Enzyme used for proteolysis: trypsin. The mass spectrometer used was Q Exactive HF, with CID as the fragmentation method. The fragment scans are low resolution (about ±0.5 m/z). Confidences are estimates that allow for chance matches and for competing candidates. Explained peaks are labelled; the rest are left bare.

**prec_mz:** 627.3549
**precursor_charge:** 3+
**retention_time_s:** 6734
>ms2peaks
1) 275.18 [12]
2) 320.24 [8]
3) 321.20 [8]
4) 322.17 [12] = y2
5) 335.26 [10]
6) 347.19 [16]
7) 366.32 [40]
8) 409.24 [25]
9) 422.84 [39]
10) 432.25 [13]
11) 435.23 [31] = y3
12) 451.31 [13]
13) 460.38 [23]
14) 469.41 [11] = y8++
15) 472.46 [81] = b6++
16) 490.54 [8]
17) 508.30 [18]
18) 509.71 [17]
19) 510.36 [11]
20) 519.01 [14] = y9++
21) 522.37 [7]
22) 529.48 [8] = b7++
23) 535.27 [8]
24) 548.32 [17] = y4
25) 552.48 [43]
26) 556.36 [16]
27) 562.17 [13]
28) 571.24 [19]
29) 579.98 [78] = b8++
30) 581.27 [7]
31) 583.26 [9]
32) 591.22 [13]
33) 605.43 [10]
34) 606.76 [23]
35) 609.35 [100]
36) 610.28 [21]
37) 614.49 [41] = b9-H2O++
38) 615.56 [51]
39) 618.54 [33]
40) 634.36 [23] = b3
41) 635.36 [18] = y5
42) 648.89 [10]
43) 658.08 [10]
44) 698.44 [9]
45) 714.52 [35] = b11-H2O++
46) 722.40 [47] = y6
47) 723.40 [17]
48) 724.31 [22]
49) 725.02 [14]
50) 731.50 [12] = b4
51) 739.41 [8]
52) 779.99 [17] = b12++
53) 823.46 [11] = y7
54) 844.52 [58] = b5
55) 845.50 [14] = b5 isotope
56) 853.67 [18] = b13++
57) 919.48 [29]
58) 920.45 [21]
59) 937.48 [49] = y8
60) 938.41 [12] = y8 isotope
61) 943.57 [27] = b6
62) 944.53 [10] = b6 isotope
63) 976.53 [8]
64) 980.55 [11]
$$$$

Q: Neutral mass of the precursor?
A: Result 1879.043 Da; calc: (m/z − 1.00728) × 3.

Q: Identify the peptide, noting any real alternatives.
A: [+304.2071]-TLDPLVNTSSLIM[+15.9949]R
Conf.: high
Not ruled out: none